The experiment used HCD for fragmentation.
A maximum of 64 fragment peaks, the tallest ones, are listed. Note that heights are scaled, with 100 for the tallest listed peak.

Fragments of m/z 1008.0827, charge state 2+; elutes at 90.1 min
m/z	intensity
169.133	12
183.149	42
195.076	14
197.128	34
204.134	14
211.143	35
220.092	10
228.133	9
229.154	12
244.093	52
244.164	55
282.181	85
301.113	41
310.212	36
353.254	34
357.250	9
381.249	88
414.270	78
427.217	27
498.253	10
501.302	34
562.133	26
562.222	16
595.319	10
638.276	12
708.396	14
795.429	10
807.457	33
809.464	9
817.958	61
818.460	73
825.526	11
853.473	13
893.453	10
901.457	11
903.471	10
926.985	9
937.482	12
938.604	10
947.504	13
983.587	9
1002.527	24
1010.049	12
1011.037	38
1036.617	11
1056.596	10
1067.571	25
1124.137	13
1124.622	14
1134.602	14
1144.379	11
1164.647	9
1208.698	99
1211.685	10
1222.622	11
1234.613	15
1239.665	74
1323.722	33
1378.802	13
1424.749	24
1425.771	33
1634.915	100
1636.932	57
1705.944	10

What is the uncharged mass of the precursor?
Applying (m/z − 1.00728) × 2 yields 2014.151 Da.

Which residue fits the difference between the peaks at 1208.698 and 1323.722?
The distance between the peaks is 115.024, which fits the residue mass of aspartate (D), 115.027.

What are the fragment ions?
y2 +KG (204.134), y4 +PL (414.270), y5 +S (501.302), y9 (983.587), y11 +PQ (1208.698), y12 +D (1323.722), y15 +PIT (1634.915), y15²⁺ (817.958), y16 +A (1705.944), y16²⁺ (853.473), b2 +VP (197.128), b3 +L (310.212), b4 +A (381.249), b8 (807.457), a2 (169.133), a4 (353.254), internal PLA (282.181), internal PITD (427.217), internal PQQLQ (595.319), y15²⁺ isotope (818.460)

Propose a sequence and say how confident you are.
- VPLAPITDPQQLQLSPLKG 99%

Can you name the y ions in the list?
y2, y4, y5, y9, y11, y12, y15 and y16.

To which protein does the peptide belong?
Ribonucleoside-diphosphate reductase subunit M2 (RRM2, P31350), residues 6 to 24.

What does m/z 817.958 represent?
The ion at m/z 817.958 is y15²⁺, corresponding to the last 15 residues (PITDPQQLQLSPLKG), charge 2+.